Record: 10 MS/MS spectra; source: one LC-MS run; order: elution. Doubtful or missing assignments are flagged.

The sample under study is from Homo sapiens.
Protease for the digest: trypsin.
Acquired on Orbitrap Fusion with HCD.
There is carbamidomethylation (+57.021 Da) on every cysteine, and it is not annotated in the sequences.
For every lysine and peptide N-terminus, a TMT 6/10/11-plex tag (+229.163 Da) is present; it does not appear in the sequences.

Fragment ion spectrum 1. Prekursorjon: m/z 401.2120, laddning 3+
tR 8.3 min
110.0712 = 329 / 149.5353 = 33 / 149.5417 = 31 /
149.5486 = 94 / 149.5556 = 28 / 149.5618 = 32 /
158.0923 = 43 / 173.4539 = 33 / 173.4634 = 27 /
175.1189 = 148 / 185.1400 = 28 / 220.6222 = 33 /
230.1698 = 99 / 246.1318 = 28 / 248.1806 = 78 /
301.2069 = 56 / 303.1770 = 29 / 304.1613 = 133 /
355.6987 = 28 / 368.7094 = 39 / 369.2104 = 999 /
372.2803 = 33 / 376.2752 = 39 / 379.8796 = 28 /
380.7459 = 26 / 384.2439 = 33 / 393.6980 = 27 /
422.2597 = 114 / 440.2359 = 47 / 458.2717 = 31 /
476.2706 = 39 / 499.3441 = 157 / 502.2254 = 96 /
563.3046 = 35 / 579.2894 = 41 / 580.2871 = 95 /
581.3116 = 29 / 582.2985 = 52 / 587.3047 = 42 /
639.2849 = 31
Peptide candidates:
- AVVHM(ox)DER [0.45]
Interpreted peaks: 110.07 = immonium H, 499.34 = b3, 175.12 = y1, 304.16 = y2, 230.17 = cleaved tag, 502.23 = y4-CH4SO, 301.21 = b1, 158.09 = y1-NH3, 372.28 = a2, 639.28 = y5-CH4SO, 379.88 = precursor-CH4SO+++

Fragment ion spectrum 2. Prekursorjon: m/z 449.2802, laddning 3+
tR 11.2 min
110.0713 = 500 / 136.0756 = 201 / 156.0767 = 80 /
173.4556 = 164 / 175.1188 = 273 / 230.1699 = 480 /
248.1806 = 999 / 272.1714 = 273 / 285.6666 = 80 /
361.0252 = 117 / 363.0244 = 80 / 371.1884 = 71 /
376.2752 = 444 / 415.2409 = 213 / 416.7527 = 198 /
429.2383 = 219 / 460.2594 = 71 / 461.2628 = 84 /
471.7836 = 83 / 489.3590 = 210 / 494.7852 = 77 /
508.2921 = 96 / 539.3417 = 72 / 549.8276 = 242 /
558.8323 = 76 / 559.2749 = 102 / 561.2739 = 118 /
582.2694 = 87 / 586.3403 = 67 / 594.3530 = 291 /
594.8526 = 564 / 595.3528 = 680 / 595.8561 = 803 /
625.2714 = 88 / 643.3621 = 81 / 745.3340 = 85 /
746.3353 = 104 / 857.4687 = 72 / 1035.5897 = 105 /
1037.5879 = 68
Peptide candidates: not identified

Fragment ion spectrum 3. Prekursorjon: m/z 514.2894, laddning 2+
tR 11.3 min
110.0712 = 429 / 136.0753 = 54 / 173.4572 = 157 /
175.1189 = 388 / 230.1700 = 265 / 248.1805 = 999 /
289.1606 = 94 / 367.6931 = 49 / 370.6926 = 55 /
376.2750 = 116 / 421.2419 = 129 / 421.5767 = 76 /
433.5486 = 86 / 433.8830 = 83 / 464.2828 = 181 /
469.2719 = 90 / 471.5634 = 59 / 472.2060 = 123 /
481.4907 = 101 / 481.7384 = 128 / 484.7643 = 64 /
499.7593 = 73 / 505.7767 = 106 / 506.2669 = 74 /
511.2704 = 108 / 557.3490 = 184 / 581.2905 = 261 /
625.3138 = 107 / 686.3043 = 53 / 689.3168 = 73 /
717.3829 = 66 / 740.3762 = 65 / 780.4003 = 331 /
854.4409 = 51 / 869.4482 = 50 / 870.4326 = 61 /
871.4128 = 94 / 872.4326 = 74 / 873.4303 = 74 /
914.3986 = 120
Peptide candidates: none found

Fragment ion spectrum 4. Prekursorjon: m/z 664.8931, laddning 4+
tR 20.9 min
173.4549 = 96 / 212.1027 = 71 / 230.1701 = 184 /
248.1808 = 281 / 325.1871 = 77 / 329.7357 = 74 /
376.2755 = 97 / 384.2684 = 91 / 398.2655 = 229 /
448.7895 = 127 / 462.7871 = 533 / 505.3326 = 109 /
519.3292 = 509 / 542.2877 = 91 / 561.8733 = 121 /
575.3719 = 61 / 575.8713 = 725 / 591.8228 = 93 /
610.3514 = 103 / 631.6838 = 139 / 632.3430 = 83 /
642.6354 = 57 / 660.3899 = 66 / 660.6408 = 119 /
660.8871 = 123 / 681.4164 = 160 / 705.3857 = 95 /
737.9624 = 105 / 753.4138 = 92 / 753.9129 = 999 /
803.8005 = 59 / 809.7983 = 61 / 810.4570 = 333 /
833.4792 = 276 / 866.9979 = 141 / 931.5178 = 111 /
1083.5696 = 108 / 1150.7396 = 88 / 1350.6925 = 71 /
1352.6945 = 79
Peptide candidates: not identified

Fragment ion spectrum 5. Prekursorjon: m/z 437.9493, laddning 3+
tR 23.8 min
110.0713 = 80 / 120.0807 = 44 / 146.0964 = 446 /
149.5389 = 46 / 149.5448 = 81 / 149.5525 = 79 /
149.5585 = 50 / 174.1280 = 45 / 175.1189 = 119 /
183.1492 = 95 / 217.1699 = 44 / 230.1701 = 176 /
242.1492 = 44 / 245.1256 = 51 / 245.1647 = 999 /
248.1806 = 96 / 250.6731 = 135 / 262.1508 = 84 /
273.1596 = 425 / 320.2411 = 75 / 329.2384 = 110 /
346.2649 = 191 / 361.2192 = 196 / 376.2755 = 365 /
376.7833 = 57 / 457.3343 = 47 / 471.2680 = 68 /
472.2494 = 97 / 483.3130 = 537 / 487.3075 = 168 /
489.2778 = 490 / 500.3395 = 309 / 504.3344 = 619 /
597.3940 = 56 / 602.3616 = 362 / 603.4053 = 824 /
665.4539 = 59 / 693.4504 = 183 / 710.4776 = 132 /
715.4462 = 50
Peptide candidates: unassigned

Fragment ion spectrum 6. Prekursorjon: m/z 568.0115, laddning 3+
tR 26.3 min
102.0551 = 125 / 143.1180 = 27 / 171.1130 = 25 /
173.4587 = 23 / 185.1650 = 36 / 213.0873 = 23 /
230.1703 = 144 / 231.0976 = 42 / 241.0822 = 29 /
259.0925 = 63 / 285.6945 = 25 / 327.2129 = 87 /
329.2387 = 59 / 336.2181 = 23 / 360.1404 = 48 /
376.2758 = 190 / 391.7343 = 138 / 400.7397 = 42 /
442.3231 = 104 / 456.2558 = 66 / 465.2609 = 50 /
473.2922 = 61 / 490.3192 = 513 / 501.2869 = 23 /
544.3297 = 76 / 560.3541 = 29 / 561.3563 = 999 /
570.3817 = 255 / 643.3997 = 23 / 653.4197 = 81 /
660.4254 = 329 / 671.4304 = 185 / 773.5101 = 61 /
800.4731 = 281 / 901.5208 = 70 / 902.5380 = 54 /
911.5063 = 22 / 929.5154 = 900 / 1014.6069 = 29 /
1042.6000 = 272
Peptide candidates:
- QSLIEELQRK [0.80]
Interpreted peaks: 929.52 = b6, 800.47 = b5, 1042.60 = b7, 376.28 = y1, 671.43 = b4, 230.17 = cleaved tag, 102.06 = immonium E, 653.42 = b4-H2O, 901.52 = a6, 259.09 = int(EE), 231.10 = int(EE-CO), 1014.61 = a7, 241.08 = int(EE-H2O), 911.51 = b6-H2O

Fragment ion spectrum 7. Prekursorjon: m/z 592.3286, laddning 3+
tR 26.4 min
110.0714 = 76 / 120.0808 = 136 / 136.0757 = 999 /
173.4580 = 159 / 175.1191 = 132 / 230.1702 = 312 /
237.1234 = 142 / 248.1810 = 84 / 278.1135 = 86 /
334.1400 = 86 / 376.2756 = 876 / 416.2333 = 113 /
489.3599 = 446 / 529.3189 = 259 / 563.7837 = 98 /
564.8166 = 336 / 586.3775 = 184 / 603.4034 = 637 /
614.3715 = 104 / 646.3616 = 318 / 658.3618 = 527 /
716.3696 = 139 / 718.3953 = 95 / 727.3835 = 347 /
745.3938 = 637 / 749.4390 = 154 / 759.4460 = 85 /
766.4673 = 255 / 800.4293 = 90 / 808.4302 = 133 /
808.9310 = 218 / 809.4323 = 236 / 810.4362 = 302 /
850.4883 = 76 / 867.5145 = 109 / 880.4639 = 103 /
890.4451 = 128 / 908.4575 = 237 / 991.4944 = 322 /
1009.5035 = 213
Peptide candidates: no peptide assigned

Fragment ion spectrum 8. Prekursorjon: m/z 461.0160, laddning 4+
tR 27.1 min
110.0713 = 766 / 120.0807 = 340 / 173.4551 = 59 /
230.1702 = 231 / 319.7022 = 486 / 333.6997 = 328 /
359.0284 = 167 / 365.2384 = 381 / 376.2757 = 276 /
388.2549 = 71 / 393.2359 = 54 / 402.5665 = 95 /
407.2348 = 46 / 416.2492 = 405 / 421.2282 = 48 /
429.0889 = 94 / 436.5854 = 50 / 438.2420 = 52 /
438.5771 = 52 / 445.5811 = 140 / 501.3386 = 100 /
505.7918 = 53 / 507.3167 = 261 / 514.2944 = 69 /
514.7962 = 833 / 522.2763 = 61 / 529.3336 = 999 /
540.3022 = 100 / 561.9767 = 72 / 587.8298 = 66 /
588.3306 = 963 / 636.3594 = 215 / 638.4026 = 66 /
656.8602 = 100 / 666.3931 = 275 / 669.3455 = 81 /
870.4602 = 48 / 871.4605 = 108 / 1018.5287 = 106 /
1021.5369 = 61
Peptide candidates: no confident match

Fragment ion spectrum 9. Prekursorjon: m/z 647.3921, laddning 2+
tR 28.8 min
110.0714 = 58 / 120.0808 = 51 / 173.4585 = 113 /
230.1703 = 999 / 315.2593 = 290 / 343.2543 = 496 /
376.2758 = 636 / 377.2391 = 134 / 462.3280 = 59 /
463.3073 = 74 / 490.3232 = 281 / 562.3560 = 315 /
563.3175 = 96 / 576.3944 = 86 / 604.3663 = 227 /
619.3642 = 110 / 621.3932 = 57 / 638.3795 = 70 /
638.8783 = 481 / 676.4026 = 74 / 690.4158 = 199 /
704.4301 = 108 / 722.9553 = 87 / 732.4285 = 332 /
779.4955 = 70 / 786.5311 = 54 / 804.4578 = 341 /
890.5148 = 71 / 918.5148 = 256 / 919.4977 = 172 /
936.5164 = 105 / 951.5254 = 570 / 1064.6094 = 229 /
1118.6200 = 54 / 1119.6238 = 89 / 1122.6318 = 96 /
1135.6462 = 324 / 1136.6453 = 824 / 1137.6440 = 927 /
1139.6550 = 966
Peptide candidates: not identified

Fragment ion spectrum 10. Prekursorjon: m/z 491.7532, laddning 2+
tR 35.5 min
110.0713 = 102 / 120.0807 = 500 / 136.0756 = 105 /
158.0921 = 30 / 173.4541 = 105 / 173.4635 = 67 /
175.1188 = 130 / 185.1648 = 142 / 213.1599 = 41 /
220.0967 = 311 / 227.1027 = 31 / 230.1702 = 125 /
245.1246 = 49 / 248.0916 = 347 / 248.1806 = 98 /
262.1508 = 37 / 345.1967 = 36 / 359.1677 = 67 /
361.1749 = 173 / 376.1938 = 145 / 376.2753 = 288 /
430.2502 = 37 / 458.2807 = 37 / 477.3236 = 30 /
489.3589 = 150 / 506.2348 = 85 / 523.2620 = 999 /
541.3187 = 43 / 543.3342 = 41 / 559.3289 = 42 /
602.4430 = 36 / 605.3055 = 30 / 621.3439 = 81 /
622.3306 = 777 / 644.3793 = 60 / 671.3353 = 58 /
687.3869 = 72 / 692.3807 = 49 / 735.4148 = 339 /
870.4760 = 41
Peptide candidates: unidentified